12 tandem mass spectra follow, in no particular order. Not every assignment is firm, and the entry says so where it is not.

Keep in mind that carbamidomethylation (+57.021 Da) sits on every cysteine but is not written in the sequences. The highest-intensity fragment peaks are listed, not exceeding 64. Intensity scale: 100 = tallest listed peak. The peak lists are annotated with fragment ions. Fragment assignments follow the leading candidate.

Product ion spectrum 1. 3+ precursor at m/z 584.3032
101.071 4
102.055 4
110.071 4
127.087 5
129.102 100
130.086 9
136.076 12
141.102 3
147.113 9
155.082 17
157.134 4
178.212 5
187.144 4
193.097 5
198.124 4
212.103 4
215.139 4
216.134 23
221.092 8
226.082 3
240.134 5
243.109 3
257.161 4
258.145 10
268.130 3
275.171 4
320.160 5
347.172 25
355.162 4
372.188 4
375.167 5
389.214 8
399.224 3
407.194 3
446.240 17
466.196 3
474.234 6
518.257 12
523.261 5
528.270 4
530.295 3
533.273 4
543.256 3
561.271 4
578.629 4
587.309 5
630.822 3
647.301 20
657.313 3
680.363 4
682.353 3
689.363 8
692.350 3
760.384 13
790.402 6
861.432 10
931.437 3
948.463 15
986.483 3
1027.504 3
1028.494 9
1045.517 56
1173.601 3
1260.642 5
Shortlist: no confident match

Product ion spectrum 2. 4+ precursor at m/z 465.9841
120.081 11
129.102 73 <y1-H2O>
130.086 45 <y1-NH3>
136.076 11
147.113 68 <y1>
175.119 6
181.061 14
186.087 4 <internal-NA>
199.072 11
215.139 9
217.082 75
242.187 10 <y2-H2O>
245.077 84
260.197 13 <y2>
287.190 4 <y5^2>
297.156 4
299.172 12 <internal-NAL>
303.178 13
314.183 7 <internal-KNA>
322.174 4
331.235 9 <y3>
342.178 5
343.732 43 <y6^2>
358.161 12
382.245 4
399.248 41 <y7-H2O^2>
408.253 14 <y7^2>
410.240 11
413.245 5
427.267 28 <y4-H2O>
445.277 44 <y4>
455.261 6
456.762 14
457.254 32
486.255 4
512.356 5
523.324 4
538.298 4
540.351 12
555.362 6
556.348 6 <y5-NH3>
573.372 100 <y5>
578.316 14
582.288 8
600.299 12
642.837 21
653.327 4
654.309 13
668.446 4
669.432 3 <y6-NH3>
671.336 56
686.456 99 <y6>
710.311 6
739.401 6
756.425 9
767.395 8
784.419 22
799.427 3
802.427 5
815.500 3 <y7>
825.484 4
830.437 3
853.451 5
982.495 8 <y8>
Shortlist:
1) [Acetyl]-AS[Phospho]EIKNLS[Phospho]ELKNALK via the M+1 peak, 85%
Monoisotopic mass: 1858.8843 Da

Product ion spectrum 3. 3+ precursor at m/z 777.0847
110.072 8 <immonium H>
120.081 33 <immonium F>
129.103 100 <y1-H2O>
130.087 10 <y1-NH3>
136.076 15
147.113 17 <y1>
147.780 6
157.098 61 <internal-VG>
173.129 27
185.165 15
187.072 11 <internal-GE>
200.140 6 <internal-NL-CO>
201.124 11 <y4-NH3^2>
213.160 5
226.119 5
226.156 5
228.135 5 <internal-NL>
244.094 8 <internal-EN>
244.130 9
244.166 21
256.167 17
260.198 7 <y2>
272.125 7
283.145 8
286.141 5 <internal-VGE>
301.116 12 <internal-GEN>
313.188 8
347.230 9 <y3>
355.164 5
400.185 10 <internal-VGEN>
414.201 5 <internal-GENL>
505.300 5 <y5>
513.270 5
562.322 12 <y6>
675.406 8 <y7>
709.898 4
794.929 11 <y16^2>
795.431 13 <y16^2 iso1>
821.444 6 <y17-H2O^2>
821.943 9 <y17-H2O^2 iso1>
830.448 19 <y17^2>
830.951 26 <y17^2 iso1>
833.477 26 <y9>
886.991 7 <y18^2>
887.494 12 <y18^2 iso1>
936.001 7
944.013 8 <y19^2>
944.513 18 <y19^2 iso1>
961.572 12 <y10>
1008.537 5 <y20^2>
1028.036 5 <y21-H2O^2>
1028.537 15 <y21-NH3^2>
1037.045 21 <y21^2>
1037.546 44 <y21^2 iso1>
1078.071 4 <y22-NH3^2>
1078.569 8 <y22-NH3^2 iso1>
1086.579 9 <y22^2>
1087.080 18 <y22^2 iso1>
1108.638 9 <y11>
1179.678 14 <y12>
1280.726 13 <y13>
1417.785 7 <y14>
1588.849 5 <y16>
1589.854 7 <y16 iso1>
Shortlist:
1) [Acetyl]-IVGENLAGNHTAFKGTLGSASIK via the M+2 peak, 98%
Monoisotopic mass: 2326.2281 Da

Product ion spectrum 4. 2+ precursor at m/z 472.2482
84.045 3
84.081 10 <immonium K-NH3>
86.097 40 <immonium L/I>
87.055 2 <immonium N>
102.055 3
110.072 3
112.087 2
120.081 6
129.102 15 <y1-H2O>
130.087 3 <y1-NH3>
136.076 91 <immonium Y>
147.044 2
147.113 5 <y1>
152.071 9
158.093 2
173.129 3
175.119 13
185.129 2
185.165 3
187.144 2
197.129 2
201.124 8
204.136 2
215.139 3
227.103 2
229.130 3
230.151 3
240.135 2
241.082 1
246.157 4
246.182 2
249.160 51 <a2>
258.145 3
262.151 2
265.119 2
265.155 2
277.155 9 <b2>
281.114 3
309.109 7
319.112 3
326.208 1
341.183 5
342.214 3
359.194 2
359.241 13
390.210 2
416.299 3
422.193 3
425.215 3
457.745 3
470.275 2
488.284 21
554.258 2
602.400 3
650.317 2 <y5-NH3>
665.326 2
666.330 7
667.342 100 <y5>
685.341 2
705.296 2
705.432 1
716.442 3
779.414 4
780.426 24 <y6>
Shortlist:
1) YINKN[Deamidated]YK, 80%
2) YIN[Deamidated]KNYK, 20%
Positional isomers that this scan does not fully resolve.

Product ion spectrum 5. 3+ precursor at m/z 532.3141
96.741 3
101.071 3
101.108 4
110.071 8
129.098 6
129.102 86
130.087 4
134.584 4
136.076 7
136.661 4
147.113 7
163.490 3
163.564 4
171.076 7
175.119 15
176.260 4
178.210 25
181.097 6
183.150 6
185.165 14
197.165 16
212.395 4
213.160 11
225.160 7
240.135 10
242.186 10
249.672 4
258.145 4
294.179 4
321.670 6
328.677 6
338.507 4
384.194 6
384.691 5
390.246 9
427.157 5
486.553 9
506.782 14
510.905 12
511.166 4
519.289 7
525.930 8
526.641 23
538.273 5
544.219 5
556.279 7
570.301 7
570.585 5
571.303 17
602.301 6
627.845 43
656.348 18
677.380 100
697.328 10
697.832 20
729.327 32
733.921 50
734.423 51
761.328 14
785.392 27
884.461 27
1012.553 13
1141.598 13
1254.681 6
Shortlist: no peptide assigned

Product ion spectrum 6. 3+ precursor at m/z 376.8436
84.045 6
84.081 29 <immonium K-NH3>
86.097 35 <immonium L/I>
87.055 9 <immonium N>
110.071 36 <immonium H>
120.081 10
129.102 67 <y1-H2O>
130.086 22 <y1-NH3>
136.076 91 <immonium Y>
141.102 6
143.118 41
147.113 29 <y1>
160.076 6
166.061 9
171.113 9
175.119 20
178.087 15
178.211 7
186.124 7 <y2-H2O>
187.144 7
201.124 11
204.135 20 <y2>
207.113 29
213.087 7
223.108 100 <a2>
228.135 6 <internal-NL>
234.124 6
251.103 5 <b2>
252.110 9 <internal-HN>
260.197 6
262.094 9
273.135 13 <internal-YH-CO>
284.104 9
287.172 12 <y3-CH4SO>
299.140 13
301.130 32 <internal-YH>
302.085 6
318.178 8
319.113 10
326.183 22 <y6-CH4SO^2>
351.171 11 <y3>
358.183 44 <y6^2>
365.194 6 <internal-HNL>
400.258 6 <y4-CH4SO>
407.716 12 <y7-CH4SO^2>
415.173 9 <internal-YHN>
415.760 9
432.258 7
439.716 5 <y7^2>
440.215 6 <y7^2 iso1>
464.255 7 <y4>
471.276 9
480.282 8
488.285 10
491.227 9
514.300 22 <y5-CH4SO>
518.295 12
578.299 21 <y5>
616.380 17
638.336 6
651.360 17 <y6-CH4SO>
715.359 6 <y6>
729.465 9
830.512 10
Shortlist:
1) SYYHNLM[Oxidation]GK, 99%
Monoisotopic mass: 1127.5070 Da

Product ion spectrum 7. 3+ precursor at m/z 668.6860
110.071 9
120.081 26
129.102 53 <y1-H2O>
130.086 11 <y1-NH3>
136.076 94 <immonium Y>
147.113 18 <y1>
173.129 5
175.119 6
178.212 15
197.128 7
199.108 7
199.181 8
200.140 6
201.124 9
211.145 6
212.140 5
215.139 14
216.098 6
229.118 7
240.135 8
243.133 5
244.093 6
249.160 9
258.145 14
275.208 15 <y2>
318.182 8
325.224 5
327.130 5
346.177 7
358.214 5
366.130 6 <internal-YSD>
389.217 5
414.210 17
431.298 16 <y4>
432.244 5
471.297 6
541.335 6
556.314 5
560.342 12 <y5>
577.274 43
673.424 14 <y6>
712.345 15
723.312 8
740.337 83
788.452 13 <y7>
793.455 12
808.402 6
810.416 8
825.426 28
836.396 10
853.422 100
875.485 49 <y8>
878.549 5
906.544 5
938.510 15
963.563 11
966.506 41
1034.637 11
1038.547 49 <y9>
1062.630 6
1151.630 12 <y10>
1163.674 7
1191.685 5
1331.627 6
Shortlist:
1) [Acetyl]-RVDYYLIYSDIEGVKK via the M+1 peak, 99%
Monoisotopic mass: 2002.0411 Da

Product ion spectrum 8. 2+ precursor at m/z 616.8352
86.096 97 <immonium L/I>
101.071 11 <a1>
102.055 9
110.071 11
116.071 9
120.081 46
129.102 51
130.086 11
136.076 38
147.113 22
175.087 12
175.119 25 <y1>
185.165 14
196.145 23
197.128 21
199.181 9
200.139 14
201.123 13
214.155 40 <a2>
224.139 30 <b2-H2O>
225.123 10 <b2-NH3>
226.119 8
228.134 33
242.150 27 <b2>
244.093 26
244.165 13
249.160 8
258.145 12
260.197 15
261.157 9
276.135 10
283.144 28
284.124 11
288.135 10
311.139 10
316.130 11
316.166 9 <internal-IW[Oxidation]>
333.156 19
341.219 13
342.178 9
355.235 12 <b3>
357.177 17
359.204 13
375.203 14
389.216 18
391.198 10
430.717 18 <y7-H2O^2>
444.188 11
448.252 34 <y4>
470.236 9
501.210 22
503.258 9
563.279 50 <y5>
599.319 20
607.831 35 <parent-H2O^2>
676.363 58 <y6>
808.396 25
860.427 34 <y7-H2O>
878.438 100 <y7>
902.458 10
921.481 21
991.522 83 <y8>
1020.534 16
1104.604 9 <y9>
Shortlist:
1) QLIW[Oxidation]IDTTAR, 99%
Monoisotopic mass: 1231.6561 Da

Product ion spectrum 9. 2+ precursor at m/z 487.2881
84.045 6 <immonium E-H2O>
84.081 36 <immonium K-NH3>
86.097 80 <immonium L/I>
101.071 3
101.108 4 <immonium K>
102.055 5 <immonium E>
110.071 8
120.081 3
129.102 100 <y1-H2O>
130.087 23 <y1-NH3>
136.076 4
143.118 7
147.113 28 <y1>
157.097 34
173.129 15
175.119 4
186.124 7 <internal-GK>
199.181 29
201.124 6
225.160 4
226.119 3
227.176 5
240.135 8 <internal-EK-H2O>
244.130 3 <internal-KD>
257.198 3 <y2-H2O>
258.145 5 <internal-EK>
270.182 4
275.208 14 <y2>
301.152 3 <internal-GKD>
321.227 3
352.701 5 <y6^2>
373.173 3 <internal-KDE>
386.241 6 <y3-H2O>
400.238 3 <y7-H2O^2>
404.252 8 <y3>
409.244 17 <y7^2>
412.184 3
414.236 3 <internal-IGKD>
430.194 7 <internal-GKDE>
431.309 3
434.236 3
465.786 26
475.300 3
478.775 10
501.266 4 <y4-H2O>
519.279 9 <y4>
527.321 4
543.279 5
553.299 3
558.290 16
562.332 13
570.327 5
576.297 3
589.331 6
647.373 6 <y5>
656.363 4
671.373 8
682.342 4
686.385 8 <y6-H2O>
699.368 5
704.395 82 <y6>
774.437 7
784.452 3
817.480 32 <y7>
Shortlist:
1) [Acetyl]-LIGKDEKK via the M+1 peak, 90%
Monoisotopic mass: 971.5651 Da

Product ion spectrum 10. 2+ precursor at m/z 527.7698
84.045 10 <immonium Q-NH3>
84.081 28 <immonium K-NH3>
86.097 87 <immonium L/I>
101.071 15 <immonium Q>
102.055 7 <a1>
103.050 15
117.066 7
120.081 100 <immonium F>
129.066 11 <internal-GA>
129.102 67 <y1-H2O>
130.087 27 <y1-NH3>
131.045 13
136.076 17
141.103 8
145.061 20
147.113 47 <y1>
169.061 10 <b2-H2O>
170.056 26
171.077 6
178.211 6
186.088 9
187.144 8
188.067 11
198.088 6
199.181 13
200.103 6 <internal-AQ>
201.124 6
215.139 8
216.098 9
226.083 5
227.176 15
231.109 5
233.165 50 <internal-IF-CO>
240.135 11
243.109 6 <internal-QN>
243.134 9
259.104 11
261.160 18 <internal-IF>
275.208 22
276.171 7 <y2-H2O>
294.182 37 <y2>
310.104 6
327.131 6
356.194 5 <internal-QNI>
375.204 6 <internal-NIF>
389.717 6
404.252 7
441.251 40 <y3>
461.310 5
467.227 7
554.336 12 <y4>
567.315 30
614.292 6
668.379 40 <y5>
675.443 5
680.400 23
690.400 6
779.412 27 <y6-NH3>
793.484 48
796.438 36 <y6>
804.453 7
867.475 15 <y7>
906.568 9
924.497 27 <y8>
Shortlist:
1) [Acetyl]-SGAQNIFFK via the M+1 peak, 90%
Monoisotopic mass: 1052.5291 Da

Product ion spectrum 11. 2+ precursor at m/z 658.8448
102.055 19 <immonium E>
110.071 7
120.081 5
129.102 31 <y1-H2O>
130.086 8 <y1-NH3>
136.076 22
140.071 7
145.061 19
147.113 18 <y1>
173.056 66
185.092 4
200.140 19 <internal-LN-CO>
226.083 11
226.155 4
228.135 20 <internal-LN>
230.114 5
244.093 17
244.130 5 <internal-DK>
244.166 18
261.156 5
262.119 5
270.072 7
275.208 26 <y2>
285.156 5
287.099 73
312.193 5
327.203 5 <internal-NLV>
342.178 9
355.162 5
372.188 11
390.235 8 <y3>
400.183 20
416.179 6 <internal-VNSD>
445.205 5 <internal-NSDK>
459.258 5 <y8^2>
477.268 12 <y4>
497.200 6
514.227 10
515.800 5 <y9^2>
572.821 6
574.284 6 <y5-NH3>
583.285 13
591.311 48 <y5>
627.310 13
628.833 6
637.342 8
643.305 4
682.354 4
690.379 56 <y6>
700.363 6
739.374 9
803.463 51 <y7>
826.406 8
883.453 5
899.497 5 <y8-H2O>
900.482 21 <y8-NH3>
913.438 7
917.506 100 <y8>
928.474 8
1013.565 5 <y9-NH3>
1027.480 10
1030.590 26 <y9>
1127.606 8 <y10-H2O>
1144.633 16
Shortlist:
1) [Acetyl]-EN[Deamidated]LNLVNSDKK, 65%
2) [Acetyl]-ENLNLVNSDKK via the M+1 peak, 25%
A deamidated peptide is hard to tell from a heavier isotope of the unmodified one.

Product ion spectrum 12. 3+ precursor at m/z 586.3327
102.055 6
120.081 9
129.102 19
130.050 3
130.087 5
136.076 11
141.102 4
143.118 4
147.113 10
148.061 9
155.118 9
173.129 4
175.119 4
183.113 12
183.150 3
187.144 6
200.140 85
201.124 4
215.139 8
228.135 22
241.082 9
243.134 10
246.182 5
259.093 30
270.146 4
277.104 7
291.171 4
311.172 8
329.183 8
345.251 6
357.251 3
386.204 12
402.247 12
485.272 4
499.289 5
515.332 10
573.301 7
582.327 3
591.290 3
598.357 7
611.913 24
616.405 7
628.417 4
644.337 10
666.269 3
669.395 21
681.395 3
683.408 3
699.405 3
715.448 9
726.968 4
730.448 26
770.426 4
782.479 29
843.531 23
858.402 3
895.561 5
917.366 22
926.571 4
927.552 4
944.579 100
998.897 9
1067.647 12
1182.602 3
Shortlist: no confident match

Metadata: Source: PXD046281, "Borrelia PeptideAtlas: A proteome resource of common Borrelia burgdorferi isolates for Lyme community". The material is from Borreliella burgdorferi. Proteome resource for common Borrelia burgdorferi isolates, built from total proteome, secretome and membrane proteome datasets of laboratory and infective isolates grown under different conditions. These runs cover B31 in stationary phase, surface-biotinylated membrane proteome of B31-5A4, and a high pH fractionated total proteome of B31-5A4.